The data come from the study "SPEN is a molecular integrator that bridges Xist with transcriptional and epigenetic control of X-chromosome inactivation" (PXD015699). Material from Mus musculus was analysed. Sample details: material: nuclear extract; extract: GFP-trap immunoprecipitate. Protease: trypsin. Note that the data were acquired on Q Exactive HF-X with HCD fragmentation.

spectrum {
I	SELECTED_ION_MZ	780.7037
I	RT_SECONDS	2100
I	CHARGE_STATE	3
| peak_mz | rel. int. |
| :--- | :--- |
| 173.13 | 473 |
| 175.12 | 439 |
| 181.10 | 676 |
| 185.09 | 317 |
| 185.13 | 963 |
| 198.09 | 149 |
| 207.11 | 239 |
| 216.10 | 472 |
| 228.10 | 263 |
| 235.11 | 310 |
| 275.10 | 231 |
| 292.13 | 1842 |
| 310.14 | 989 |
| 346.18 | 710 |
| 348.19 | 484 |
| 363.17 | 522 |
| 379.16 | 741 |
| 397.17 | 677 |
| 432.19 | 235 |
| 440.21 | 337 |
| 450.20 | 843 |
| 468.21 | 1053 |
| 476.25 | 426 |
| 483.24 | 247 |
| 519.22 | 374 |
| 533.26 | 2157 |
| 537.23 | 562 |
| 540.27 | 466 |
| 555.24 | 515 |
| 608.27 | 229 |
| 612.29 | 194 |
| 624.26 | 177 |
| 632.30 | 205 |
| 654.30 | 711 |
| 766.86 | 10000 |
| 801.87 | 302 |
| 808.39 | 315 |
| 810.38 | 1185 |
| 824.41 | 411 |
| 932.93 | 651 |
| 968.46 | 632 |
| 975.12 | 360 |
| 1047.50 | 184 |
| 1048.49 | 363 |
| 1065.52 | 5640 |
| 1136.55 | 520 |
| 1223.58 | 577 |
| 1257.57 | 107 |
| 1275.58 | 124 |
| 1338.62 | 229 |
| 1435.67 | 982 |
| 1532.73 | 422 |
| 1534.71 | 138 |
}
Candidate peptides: {"IAYQSSASPPDSAPGSVANGHGGGR": "almost certain"}
Calculated mass: 2339.0890 Da | Error: +0.1 ppm | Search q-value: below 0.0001 | Organism: Mus musculus | Observed mass: 2339.089 Da
Assigned peaks: 766.86 y17^2+, 1065.52 y12, 533.26 y12^2+, 292.13 int(YQ), 810.38 y18^2+, 468.21 int(PPDSA), 310.14 int(PPD), 1435.67 y16, 185.13 b2, 450.20 int(AYQS), 379.16 int(YQS), 654.30 y7, 346.18 y4, 397.17 int(SPPD), 932.93 y21^2+, 968.46 y11, 1223.58 y14, 363.17 int(AYQ), 1136.55 y13, 348.19 b3, 216.10 int(QS), 540.27 y6, 175.12 y1, 476.25 b4, 1532.73 y17, 824.41 y9, 1048.49 y12-17, 185.09 int(SP), 808.39 b8, 235.11 int(AY), 801.87 y18-17^2+, 483.24 y5, 207.11 int(AY-28), 1338.62 y15, 632.30 b6-18, 612.29 y14^2+, 1047.50 y12-18, 198.09 int(QS-18), 1275.58 b13, 1257.57 b13-18